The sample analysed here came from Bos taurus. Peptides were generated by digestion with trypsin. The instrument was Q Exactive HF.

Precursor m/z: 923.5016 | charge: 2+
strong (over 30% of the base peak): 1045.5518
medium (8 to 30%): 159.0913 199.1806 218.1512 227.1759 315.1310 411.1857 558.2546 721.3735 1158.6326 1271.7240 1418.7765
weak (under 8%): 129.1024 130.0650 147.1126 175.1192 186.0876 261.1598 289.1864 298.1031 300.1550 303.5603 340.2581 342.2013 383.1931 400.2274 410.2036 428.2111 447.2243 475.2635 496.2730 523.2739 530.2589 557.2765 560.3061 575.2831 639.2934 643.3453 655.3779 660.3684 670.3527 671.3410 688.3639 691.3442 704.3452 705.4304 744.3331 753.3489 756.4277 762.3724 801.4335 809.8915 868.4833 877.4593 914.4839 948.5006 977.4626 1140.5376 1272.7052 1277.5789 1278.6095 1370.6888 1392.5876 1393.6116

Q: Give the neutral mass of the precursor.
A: The value is 1844.989 Da, the product of (m/z − 1.00728) and 2.

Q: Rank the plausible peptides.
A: QGEIFLLPAGVPHSPQR (almost certain)

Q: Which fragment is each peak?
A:
1045.5518	y10+
721.3735	y6+
1158.6326	y11+
558.2546	b5-NH3+
1271.7240	y12+
1418.7765	y13+
315.1310	b3+
411.1857	b4-NH3+
914.4839	prec-H2O++
688.3639	b6+
671.3410	b6-NH3+
400.2274	y3+
428.2111	b4+
261.1598	internal IF
447.2243	internal GEIF
300.1550	internal GEI
877.4593	y8+
670.3527	b6-H2O+
523.2739	y10++
575.2831	b5+
298.1031	b3-NH3+
410.2036	b4-H2O+
660.3684	a6+
948.5006	y9+
186.0876	b2+
557.2765	b5-H2O+
704.3452	y6-NH3+
175.1192	y1+
Further peaks fit a co-eluting peptide: LIILDHYSQASEWAAK, charge 2, m/z 922.98; its peaks: y1+ 147.1126, y2+ 218.1512, b2+ 227.1759, y3+ 289.1864, b3+ 340.2581, y4+ 475.2635, y6+ 691.3442, b6+ 705.4304, y7+ 762.3724, y9+ 977.4626, y10+ 1140.5376, b12+ 1370.6888